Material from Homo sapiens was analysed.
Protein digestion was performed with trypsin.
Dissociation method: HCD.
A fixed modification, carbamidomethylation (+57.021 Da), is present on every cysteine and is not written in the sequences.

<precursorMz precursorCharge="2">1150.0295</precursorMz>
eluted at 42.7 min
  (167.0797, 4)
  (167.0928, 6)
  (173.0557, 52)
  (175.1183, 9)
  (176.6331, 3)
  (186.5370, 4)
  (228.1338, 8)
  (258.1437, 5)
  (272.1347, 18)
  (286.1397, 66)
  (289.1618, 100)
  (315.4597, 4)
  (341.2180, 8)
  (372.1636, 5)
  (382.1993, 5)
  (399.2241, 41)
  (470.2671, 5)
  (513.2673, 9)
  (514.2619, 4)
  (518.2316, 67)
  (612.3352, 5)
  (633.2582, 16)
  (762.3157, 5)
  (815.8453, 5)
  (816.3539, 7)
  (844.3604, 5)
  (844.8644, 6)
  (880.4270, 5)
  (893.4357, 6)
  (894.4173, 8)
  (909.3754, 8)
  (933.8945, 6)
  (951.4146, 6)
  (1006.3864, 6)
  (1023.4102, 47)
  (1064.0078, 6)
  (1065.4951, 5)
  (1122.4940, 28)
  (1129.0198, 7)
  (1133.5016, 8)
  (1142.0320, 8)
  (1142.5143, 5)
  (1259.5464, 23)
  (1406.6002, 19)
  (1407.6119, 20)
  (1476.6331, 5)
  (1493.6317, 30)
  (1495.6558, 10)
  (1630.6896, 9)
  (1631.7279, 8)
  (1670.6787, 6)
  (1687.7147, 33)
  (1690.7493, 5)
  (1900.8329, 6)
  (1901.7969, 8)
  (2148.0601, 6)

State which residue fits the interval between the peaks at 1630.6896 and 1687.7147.
The difference is 57.0251, which corresponds to glycine (G), residue mass 57.0215.

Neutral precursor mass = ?
2298.044 Da; that is (m/z − 1.00728) times 2.

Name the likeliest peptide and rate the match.
(carb)-EIINVGHSFHVNFEDNDNR
Match probability: 0.99

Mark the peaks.
- 173.0557: b1
- 175.1183: y1
- 228.1338: internal-IN
- 258.1437: a2
- 272.1347: y2-NH3
- 286.1397: b2
- 289.1618: y2
- 341.2180: internal-IIN
- 372.1636: internal-HSF
- 399.2241: b3
- 513.2673: b4
- 518.2316: y4
- 612.3352: b5
- 633.2582: y5
- 762.3157: y6
- 815.8453: y13²⁺
- 816.3539: y13²⁺ M+1
- 844.3604: y14²⁺
- 844.8644: y14²⁺ M+1
- 893.4357: b8
- 909.3754: y7
- 1006.3864: y8-NH3
- 1023.4102: y8
- 1064.0078: y18²⁺
- 1122.4940: y9
- 1259.5464: y10
- 1406.6002: y11
- 1407.6119: y11 M+1
- 1476.6331: y12-NH3
- 1493.6317: y12
- 1630.6896: y13
- 1670.6787: y14-NH3
- 1687.7147: y14
- 1900.8329: y16

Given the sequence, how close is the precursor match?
+1.3 ppm, based on a calculated m/z of 1150.0280.